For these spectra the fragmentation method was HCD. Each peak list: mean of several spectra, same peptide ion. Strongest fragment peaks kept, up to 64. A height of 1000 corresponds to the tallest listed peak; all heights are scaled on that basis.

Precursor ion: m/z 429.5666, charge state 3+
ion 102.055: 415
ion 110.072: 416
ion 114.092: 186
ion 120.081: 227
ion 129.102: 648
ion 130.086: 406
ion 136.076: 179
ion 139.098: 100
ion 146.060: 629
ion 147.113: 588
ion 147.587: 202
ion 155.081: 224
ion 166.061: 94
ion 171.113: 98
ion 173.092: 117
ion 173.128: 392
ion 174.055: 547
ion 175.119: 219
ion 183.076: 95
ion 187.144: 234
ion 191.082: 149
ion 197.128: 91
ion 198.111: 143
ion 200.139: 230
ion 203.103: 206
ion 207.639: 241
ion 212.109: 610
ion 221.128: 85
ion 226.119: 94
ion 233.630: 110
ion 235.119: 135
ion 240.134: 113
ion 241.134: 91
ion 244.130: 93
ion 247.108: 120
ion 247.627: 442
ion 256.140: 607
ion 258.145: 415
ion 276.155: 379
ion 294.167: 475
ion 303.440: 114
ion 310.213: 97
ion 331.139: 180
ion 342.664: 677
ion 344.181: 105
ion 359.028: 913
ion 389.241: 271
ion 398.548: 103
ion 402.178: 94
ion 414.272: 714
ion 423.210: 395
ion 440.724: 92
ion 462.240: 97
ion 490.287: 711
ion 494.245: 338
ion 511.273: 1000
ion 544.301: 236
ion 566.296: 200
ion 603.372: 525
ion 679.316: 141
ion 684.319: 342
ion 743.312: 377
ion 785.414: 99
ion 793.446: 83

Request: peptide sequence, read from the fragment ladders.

Precursor at m/z 429.5666 and 3+, hence neutral mass 1285.678 Da.

y ladder, read from the C-terminal end, beginning with water plus a proton (19.018):
y1 147.113: +128.095 = K
y2 276.155: +129.042 = E
y3 389.241: +113.086 = L/I
y4 490.287: +101.046 = T
y5 603.372: +113.085 = L/I
y6 793.446: +190.074 = W(+3.99)
Gap between the last y ion and the whole peptide (MH+): 493.24 = a gap, not read here

b-ion series, N-terminus onward, starting at 1.007 (a proton):
b2 294.167: +293.160 = a gap that fits H + R (order open)
b3 423.210: +129.043 = E
b4 494.245: +71.035 = A
b5 684.319: +190.074 = W(+3.99)

Together the steps give [293.160 Da]EAW[Trp->Kynurenin]LTLEK, with each open stretch written as its mass. Any L could be I.

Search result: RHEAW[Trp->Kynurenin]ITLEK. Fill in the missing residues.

RH weighs 293.160, for the gap of 293.160.
The whole peptide comes to 1285.678 Da, against 1285.678 measured.

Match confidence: 0.99
Fragment annotation: 147.113 y1, 276.155 y2, 389.241 y3, 490.287 y4, 603.372 y5, 793.446 y6, 294.167 b2, 147.587 b2 2+, 423.210 b3, 212.109 b3 2+, 494.245 b4, 247.627 b4 2+, 684.319 b5, 342.664 b5 2+, 129.102 y1-H2O, 130.086 y1-NH3, 258.145 y2-H2O, 203.103 b3-H2O 2+, 440.724 b7-H2O 2+, 344.181 internal-TLE, 102.055 imm(E), 110.072 imm(H)